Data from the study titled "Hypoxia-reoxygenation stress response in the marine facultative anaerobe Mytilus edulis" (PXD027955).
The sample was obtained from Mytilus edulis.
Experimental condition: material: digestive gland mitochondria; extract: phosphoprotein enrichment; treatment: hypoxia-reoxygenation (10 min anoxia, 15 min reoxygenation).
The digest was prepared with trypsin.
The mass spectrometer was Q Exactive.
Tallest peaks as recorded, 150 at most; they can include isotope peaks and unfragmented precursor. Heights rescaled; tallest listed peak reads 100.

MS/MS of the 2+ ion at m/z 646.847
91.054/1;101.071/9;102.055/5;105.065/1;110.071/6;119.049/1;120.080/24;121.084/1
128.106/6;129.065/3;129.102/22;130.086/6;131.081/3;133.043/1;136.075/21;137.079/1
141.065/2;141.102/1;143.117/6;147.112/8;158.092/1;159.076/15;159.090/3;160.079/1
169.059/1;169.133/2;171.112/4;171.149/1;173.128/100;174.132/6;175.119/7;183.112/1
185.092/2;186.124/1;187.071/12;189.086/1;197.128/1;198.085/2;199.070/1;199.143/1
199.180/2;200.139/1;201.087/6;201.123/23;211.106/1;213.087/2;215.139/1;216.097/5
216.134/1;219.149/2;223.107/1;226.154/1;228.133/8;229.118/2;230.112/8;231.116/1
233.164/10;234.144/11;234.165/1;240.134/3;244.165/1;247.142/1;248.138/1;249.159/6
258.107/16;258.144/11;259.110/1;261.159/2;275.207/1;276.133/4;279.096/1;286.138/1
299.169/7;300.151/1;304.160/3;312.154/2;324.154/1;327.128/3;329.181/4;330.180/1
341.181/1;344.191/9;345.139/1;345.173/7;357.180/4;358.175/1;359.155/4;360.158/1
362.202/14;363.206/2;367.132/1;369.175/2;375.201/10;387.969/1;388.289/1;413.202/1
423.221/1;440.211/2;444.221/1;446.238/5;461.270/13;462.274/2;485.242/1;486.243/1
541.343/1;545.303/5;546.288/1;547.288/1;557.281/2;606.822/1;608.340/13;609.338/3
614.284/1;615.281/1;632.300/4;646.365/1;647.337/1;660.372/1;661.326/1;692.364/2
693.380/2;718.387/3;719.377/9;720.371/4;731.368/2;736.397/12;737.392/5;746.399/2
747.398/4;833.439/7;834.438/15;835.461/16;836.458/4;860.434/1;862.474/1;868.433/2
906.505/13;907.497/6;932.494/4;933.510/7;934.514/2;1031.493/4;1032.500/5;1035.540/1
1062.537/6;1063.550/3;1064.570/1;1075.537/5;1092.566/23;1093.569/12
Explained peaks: 101.07 is Imm-Q | 102.06 is Imm-E | 120.08 is Imm-F | 121.08 is Imm-F 13C | 129.10 is y1-H2O+ | 130.09 is y1-NH3+ | 143.12 is internal IG-CO | 147.11 is y1+ | 159.08 is internal GE-CO | 160.08 is internal GE-CO 13C | 169.06 is internal GE-H2O | 171.11 is internal IG | 173.13 is a2+ | 174.13 is a2+ 13C | 183.11 is b2-H2O+ | 187.07 is internal GE | 198.09 is internal QS-H2O | 200.14 is internal VQ-CO | 201.09 is internal EA | 201.12 is b2+ | 216.10 is internal QS | 216.13 is y2-H2O+ | 219.15 is internal FV-CO | 228.13 is internal VQ | 234.14 is y2+ | 240.13 is b3-H2O+ | 247.14 is internal FV | 248.14 is internal QF-CO | 258.11 is internal GEA | 258.14 is b3+ | 259.11 is internal GEA 13C | 276.13 is internal QF | 299.17 is internal AVQ | 344.19 is y3-H2O+ | 345.17 is y3-NH3+ | 362.20 is y3+ | 363.21 is y3+ 13C | 369.18 is b4-H2O+ | 375.20 is internal VQF | 440.21 is b5-H2O+ | 446.24 is internal AVQF | 461.27 is y4+ | 462.27 is y4+ 13C | 608.34 is y5+ | 609.34 is y5+ 13C | 718.39 is y6-H2O+ | 736.40 is y6+ | 835.46 is y7+ | 836.46 is y7+ 13C | 906.51 is y8+ | 1035.54 is y9+ | 1075.54 is y10-NH3+ | 1092.57 is y10+ | 1093.57 is y10+ 13C
First choice: SIGEAVQFVQSK - confident, 99%
PTMs: none | Formula: C57H93N15O19 | Calculated monoisotopic mass: 1291.6772 Da | Explained intensity: 65% | Backbone bonds with an ion: 10 of 11 | Species: Mytilus edulis